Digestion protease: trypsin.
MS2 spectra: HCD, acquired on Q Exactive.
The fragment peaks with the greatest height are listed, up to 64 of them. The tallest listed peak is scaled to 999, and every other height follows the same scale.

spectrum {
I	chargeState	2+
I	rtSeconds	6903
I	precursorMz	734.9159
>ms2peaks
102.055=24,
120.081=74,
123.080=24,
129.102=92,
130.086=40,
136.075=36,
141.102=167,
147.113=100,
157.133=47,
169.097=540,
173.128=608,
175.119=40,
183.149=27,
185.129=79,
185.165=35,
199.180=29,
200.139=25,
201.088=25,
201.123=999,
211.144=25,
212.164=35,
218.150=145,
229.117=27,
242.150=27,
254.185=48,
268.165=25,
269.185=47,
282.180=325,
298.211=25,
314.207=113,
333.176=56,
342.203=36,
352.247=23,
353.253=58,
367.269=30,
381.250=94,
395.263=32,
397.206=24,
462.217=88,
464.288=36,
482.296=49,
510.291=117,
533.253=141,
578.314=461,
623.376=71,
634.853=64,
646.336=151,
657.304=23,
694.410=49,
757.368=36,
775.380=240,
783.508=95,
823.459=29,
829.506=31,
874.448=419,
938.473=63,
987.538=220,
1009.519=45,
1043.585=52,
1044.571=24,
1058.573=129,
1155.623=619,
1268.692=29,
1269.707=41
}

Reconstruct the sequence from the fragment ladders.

Neutral mass 1467.817 Da (precursor m/z 734.9159, 2+).

y series | from C-terminus | start H2O + H+ (19.018):
y1 147.113: +128.095 = K
y2 218.150: +71.037 = A
y3 333.176: +115.026 = D
y4 462.217: +129.041 = E
y5 533.253: +71.036 = A
y6 646.336: +113.083 = L/I
y7 775.380: +129.044 = E
y8 874.448: +99.068 = V
y9 987.538: +113.090 = L/I
y10 1058.573: +71.035 = A
y11 1155.623: +97.050 = P
Delta mass, final y ion to intact peptide (MH+): 313.20 = unidentified residues

For the b series, read from the N-terminus and start from a proton (1.007):
b2 201.123: +200.116 = maybe L/I + S, or T + V; order not shown
b3 314.207: +113.084 = L/I
b5 482.296: +168.089 = maybe A + P; order not shown

The steps fix <200.116>LPALVELAEDAK, where a mass stands for residues that they leave open. L is written for L/I.

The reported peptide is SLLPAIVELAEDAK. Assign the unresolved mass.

SL accounts for the 200.116 gap (calc. 200.116).
Total: 1467.818 Da calculated, 1467.817 Da from the precursor.

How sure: 0.99
Fragment assignments: 147.11 y1, 218.15 y2, 333.18 y3, 462.22 y4, 533.25 y5, 646.34 y6, 775.38 y7, 874.45 y8, 987.54 y9, 1058.57 y10, 1155.62 y11, 578.31 y11^2+, 634.85 y12^2+, 201.12 b2, 314.21 b3, 482.30 b5, 129.10 y1-H2O, 130.09 y1-NH3, 200.14 y2-H2O, 757.37 y7-H2O, 464.29 b5-H2O, 173.13 a2, 141.10 int. PA-CO, 157.13 int. AI-CO, 169.10 int. PA, 183.15 int. LP-CO, 185.13 int. AI, 201.09 int. AE, 211.14 int. LP, 229.12 int. VE, 282.18 int. LPA, 342.20 int. IVE, 381.25 int. PAIV, 395.26 int. LLPA, 510.29 int. PAIVE, 623.38 int. PAIVEL, 102.06 E immonium